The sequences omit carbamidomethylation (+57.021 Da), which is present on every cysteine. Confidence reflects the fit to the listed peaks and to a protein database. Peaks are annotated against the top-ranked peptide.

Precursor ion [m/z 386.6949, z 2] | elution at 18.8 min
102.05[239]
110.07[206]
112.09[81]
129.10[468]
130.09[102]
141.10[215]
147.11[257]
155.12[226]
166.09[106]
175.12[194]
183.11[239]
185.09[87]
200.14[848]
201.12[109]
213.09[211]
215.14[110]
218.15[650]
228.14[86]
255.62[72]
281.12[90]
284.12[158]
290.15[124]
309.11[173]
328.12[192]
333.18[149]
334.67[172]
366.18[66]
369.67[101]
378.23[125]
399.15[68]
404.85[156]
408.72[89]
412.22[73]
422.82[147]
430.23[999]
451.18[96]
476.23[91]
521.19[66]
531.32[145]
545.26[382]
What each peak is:
147.11 → y1
218.15 → y2
333.18 → y3
430.23 → y4
545.26 → y5
228.14 → b2
129.10 → y1-H2O
130.09 → y1-NH3
201.12 → y2-NH3
412.22 → y4-H2O
200.14 → a2
185.09 → internal DP-CO
213.09 → internal DP
284.12 → internal PDA
328.12 → internal DPD
399.15 → internal DPDA
Best candidate: NIDPDAK
Match probability: 0.99
Theoretical neutral mass: 771.3763 Da
Cleavages seen: 5 of 6
Protein: Endoplasmin (HSP90B1, P14625)
Species: Homo sapiens
Observed mass: 771.375 Da
Cleavage: one end was not made by the enzyme

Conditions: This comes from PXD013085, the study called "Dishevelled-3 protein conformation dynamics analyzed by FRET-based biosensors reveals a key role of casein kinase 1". Sample from Homo sapiens. Experimental condition: strain: HEK293; material: immunoprecipitated FLAG-DVL3 gel band from cells; genotype: FLAG-DVL3 overexpression; extract: TiO2 phosphopeptide enrichment; method: nanoLC-MS/MS DDA HCD, 65 min gradient. Proteins were subjected to digestion with trypsin. Frag. method: HCD.